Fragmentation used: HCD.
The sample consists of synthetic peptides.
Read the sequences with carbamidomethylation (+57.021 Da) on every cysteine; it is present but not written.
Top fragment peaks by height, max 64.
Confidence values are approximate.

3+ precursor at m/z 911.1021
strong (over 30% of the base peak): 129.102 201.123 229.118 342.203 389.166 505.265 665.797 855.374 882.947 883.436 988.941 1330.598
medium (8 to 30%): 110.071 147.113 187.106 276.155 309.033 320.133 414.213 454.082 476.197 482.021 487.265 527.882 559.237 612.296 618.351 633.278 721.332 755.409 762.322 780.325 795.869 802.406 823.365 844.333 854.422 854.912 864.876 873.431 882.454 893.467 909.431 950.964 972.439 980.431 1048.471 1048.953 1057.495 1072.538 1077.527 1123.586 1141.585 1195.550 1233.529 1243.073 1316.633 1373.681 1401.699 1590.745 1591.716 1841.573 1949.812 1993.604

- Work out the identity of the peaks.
  y1 (147.11); y2 (276.16); y6 (844.33); y7 (972.44); y10 (1233.53); y11 (1330.60); y11^2+ (665.80); y13^2+ (795.87); y17^2+ (988.94); y18^2+ (1057.50); y20^2+ (1195.55); b2 (229.12); b3 (342.20); b4 (505.27); b5 (618.35); b6 (755.41); b10 (1141.59); b12 (1401.70); y1-H2O (129.10); y17-NH3^2+ (980.43); y18-H2O^2+ (1048.47); y18-NH3^2+ (1048.95); y21-H2O^2+ (1243.07); b10-H2O (1123.59); a2 (201.12); internal YLH (414.21); internal PGGFK (487.27); immonium H (110.07)

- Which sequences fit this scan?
  #1 DIIYLHPSTTPYPGGFKCFTCEK - 0.99